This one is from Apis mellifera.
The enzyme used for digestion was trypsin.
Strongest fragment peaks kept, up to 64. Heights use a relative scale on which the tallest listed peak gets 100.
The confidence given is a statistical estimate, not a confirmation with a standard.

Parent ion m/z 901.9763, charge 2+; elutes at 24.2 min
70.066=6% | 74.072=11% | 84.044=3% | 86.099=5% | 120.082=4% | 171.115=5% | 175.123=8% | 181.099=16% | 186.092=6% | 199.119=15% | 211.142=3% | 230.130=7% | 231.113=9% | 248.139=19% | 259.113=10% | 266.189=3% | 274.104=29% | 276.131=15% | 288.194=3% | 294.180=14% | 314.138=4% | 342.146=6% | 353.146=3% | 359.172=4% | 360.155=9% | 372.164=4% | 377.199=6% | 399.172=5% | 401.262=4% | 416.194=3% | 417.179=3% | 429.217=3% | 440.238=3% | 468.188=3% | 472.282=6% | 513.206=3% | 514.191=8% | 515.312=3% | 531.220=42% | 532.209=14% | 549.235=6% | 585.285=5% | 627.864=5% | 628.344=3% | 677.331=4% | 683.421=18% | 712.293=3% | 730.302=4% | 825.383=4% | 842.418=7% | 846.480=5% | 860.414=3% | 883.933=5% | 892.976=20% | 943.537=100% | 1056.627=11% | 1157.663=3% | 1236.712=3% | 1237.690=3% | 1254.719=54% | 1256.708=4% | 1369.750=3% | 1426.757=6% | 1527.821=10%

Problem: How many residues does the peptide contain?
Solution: A total of 16 residues.

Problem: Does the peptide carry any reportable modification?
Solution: No, there is none to report.

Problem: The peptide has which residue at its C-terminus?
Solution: It is arginine (R).

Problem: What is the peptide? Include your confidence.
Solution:
1) QFTGDPTLPYPANLLR (0.99)

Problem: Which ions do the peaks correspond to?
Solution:
m/z 70.066: Imm-P
m/z 84.044: Imm-Q-NH3
m/z 86.099: Imm-L/I
m/z 120.082: Imm-F
m/z 175.123: y1
m/z 211.142: int. LP
m/z 248.139: a2
m/z 259.113: b2-NH3
m/z 274.104: int. TGD
m/z 276.131: b2
m/z 314.138: int. DPT
m/z 359.172: b3-H2O
m/z 360.155: b3-NH3
m/z 416.194: b4-H2O
m/z 417.179: b4-NH3
m/z 429.217: int. PYPA
m/z 472.282: y8^2
m/z 531.220: b5-H2O
m/z 532.209: b5-NH3
m/z 549.235: b5
m/z 627.864: y11^2
m/z 683.421: y6
m/z 730.302: b7-NH3
m/z 842.418: b8-H2O
m/z 846.480: y7
m/z 860.414: b8
m/z 892.976: precursor-H2O^2
m/z 943.537: y8
m/z 1056.627: y9
m/z 1157.663: y10
m/z 1236.712: y11-H2O
m/z 1237.690: y11-NH3
m/z 1254.719: y11
m/z 1369.750: y12
m/z 1426.757: y13
m/z 1527.821: y14

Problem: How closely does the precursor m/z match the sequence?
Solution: Error +1.0 ppm vs. calculated m/z 901.9754.

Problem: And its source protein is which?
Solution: Amine oxidase (LOC725007, A0A7M7IS24), residues 377 to 392.

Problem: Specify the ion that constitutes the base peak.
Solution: The peak at m/z 943.537 belongs to y8, i.e. the last 8 residues (PYPANLLR), charge 1+.